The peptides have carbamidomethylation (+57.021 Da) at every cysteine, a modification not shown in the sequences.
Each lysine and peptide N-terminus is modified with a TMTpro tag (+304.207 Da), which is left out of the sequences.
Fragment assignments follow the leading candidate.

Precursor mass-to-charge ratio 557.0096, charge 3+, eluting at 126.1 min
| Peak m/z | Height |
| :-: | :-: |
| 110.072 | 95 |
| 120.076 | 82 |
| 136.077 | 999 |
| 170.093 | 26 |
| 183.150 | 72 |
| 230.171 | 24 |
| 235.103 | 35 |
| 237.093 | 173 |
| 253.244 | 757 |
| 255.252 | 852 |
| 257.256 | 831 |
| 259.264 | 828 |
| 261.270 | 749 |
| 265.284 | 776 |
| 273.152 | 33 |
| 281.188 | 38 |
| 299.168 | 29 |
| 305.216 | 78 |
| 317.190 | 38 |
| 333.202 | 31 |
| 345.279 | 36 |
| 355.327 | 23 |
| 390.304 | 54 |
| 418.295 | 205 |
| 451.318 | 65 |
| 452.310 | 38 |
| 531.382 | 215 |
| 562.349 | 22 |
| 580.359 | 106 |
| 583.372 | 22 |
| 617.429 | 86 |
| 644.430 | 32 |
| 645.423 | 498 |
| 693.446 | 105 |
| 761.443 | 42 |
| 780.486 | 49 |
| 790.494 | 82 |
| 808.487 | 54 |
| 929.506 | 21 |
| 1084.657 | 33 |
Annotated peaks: y1 = 451.318, y2 = 580.359, y3 = 693.446, y4 = 790.494, b1 = 418.295, b2 = 531.382, b3 = 645.423, b4 = 808.487, y2-H2O = 562.349, a1 = 390.304, a3 = 617.429, a4 = 780.486, immonium Y = 136.077
Proposed peptides:
1) LLNYAPLEK (firm, 99%)
Modified residues: only the fixed ones; Elemental formula: C66[13C]14H131N13[15N]4O20; Calculated monoisotopic mass: 1668.0107 Da; Error: -2.3 ppm

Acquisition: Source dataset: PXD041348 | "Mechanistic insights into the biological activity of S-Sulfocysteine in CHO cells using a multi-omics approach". Biological source: Cricetulus griseus. The sample: run type: fraction series; strain: CHO-K1 GS; material: cells; extract: tryptic peptides, high pH reversed-phase fraction; fraction: fraction 4. For digestion, trypsin was used. Spectrometer: timsTOF Pro.